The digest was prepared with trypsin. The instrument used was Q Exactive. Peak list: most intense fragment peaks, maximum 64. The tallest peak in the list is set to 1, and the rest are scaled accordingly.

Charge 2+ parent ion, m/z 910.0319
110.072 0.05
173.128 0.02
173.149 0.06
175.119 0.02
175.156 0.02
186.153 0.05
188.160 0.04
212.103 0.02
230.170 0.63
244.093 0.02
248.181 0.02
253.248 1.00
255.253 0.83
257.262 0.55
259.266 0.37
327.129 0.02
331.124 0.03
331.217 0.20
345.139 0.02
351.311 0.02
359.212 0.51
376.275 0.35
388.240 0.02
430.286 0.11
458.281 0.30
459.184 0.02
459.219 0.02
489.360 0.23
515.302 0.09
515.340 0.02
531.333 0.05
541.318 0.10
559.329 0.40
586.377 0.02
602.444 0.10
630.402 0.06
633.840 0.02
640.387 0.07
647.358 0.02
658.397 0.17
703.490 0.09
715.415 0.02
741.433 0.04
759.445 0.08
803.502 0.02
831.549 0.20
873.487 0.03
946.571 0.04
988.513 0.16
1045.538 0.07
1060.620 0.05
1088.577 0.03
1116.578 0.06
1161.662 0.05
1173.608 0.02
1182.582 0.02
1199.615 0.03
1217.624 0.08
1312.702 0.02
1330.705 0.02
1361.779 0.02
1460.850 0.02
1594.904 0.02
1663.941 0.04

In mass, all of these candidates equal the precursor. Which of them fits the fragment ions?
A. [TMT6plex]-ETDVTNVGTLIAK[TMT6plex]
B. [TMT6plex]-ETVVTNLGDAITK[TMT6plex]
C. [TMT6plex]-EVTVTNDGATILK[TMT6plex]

The answer is C.

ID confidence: 99%
Ion assignments: 230.170 intact tag | 359.212 b1 | 559.329 b3 | 376.275 y1 | 458.281 b2 | 489.360 y2 | 831.549 y6 | 331.217 a1 | 658.397 b4 | 988.513 b7 | 430.286 a2 | 541.318 b3-H2O | 602.444 y3 | 703.490 y4 | 1217.624 b10 | 759.445 b5 | 640.387 b4-H2O | 1045.538 b8 | 1116.578 b9 | 630.402 a4 | 1161.662 y9 | 1060.620 y8 | 531.333 a3 | 946.571 y7 | 741.433 b5-H2O | 873.487 b6 | 1199.615 b10-H2O | 1088.577 a9 | 331.124 internal TND | 1361.779 y11 | 1460.850 y12 | 1330.705 b11 | 1312.702 b11-H2O | 244.093 internal DGA | 345.139 internal DGAT